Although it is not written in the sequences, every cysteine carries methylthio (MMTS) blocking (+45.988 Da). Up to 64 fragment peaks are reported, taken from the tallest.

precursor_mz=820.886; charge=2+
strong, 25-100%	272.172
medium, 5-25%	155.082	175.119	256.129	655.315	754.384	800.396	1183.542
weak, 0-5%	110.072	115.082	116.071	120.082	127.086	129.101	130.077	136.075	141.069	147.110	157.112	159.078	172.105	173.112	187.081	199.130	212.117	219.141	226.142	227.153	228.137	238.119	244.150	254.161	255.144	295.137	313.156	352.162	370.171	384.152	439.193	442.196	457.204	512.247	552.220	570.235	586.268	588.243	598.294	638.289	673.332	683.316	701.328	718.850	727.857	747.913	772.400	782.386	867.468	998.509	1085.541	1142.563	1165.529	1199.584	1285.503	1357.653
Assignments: PG-CO internal = 127.09; PG internal = 155.08; a2+ = 159.08; y1+ = 175.12; y2-H2O+ = 254.16; y2-NH3+ = 255.14; a3+ = 256.13; y2+ = 272.17; y3-NH3+ = 370.17; GPND internal = 384.15; b5+ = 442.20; PGTGGS internal = 457.20; y5+ = 598.29; y6-NH3+ = 638.29; y6+ = 655.32; y15-H2O++ = 718.85; y15++ = 727.86; y7+ = 754.38; y8+ = 867.47; y9+ = 998.51; y10+ = 1085.54; y11+ = 1142.56; y12+ = 1199.58; y14+ = 1357.65
What it could be:
* GEPGTGGSMLVGPNDPR (0.99)
Mods: none; Molecular formula: C67H109N21O25S; Matched intensity: 68%; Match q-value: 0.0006; From protein: PI31 proteasome regulator N-terminal domain-containing protein (KY290_035683, A0ABQ7TRJ7); Residues: 221-237; Taxon: Solanum tuberosum; Measured neutral mass: 1639.757 Da

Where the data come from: The biological material was derived from Solanum tuberosum. Sample details: material: tuber tissue. Digestion was done with trypsin. For these measurements the instrument was Q Exactive.